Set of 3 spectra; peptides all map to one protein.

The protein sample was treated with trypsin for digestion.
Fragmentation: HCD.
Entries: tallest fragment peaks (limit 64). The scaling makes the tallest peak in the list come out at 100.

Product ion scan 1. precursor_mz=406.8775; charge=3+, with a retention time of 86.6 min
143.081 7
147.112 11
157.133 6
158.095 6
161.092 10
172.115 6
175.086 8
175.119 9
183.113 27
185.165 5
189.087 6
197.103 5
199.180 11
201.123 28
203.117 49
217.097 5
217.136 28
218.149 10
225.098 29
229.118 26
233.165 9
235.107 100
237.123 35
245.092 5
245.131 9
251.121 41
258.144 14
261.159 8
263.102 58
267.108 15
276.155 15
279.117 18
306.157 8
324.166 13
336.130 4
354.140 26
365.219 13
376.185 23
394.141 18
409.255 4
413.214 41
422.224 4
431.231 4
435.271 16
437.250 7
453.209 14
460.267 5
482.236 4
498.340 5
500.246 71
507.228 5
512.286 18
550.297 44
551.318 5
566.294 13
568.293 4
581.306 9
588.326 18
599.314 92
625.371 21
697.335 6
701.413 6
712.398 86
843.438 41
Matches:
1) LDFMIVSHEK	almost certain
Identified fragments:
147.112 y1
201.123 a2
229.118 b2
258.144 y2-H2O
276.155 y2
306.157 int. VSH-H2O
324.166 int. VSH
336.130 int. SHE-H2O
354.140 int. SHE
376.185 b3
394.141 int. DFM
413.214 y3
422.224 y7^2
431.231 int. MIVS
437.250 int. IVSH
453.209 int. VSHE
482.236 y4-H2O
500.246 y4
507.228 b4
581.306 y5-H2O
599.314 y5
712.398 y6
843.438 y7

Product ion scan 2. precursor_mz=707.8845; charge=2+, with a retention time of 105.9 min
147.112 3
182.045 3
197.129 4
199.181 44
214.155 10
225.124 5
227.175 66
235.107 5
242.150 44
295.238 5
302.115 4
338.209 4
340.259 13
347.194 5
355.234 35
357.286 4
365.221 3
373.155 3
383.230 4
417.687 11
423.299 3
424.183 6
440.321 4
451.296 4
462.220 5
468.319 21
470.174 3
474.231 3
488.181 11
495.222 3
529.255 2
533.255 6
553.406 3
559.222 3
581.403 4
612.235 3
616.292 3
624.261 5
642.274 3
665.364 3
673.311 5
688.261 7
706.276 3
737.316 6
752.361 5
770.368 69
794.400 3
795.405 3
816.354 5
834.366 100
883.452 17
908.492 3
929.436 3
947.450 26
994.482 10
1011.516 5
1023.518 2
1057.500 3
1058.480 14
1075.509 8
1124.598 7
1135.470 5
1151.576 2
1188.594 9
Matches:
1) ILIQLPGM(ox)ADAEK	almost certain
Identified fragments:
147.112 y1
199.181 a2
214.155 int. IQ-CO
227.175 b2
242.150 int. IQ
302.115 int. PGM(ox)
340.259 b3
347.194 y3
355.234 int. LIQ
373.155 int. PGM(ox)A
417.687 y8^2
440.321 a4
451.296 b4-NH3
462.220 y4
468.319 b4
474.231 y9^2
488.181 int. PGM(ox)AD
529.255 y10-H2O^2
533.255 y5
553.406 a5
559.222 int. PGM(ox)ADA
581.403 b5
616.292 y6-CH4SO
673.311 y7-CH4SO
737.316 y7
770.368 y8-CH4SO
816.354 y8-H2O
834.366 y8
883.452 y9-CH4SO
929.436 y9-H2O
947.450 y9
1011.516 y10-CH4SO
1057.500 y10-H2O
1058.480 y10-NH3
1075.509 y10
1124.598 y11-CH4SO
1188.594 y11

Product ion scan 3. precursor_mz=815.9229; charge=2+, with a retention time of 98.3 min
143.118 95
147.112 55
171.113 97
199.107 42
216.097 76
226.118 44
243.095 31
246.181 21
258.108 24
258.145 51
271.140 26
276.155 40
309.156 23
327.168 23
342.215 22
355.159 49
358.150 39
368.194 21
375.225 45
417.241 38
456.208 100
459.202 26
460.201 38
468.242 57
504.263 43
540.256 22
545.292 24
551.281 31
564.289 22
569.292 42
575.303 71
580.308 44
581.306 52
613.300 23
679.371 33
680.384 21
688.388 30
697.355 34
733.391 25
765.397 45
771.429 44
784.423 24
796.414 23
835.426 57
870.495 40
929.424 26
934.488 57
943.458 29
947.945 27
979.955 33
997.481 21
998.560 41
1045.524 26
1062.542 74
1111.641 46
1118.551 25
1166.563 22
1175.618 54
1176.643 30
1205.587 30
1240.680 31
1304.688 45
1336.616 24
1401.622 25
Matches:
1) TPQELQVM(ox)IAEVEK	almost certain
Identified fragments:
147.112 y1
171.113 a2
199.107 b2
226.118 int. PQ
258.108 int. QE
258.145 y2-H2O
276.155 y2
309.156 b3-H2O
327.168 b3
355.159 int. PQE
375.225 y3
456.208 b4
468.242 int. PQEL
504.263 y4
551.281 b5-H2O
569.292 b5
575.303 y5
688.388 y6
697.355 b6
765.397 y13^2
771.429 y7-CH4SO
796.414 b7
835.426 y7
870.495 y8-CH4SO
934.488 y8
943.458 b8
1045.524 y9-NH3
1062.542 y9
1111.641 y10-CH4SO
1175.618 y10
1240.680 y11-CH4SO
1304.688 y11

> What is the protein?
Protein translocase subunit SecD (secD, Q6MKZ2, Bdellovibrio bacteriovorus).

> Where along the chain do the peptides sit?
ILIQLPGMADAEK (179-191), LDFMIVSHEK (202-211), TPQELQVMIAEVEK (212-225).

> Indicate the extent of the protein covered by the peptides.
Of 564 residues, they cover 37 (7%).